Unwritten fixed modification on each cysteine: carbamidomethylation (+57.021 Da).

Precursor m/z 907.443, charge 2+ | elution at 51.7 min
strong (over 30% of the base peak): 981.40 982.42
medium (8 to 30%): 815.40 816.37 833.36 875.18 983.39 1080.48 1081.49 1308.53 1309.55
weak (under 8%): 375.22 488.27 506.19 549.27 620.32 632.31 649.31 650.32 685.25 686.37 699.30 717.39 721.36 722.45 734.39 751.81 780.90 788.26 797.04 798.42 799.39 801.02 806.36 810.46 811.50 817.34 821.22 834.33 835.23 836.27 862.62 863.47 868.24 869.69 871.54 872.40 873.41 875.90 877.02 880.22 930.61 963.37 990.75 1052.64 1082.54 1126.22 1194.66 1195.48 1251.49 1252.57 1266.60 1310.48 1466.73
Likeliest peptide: AISSFGGNVPYTAEAMAK (secure, 99%)
Modifications: none
Elemental formula: C80H124N20O26S
Calculated mass: 1812.8716 Da
Explained intensity: 65%
Bond coverage: 6 of 17
Peak labels: {"488.27": "b5-H2O", "506.19": "b5", "549.27": "y5", "717.39": "b8-NH3", "721.36": "y7", "722.45": "y7 iso1", "734.39": "b8", "815.40": "b9-H2O or y16++", "816.37": "b9-NH3", "817.34": "b9-NH3 iso1", "833.36": "b9", "834.33": "b9 iso1", "963.37": "y9-H2O", "981.40": "y9", "982.42": "y9 iso1", "1080.48": "y10", "1081.49": "y10 iso1", "1251.49": "y12", "1252.57": "y12 iso1", "1308.53": "y13", "1309.55": "y13 iso1"}

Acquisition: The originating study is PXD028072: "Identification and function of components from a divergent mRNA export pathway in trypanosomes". The sample comes from Trypanosoma cruzi Dm28c. Recorded for this sample: strain: Dm28c; genotype: wild type. Digestion was done with trypsin. MS instrument: LTQ Orbitrap XL ETD. Fragment m/z values are accurate only to about 0.5.